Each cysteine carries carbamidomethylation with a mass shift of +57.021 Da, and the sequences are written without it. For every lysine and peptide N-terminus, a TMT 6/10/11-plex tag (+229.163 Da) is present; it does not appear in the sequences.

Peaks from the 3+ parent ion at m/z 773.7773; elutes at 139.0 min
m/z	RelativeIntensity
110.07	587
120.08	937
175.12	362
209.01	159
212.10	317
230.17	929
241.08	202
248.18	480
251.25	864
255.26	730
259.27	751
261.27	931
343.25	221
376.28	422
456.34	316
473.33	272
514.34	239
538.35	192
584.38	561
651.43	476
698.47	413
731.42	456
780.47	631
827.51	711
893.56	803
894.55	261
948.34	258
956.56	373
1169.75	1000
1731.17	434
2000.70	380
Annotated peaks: 230.17 is intact tag, 893.56 is y7, 827.51 is b5, 780.47 is y6, 110.07 is immonium H, 651.43 is y5, 698.47 is b4, 956.56 is b6, 175.12 is y1, 456.34 is b2, 343.25 is b1, 538.35 is y4
Top candidate: LLQ[+0.9840]LEEENQVLELLIHR [highly likely]
Modifications: deamidation on Q3; Chemical formula: C101[13C]4H176N25[15N]O32; Error: +2.2 ppm; Share of listed intensity explained: 38%; Bonds covered: 10 of 16; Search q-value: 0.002; Organism: Mus musculus

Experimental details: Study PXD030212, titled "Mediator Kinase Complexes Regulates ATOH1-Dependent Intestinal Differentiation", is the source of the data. The sample was obtained from Mus musculus. The study asks how the Mediator kinases CDK8 and CDK19 control intestinal secretory cell differentiation. Mouse small intestinal organoids lacking both kinases were compared with wild-type organoids by phospho-proteomics, and Mediator and SWI/SNF interactors were identified by immunoprecipitation (MED1, MED12, ARID1A, IgG controls). The one deposited run is a TMT-multiplexed mix of conditions. Conditions of this sample: material: small intestinal organoids. Protease for the digest: trypsin. Tandem mass spectra were obtained on Orbitrap Exploris 480.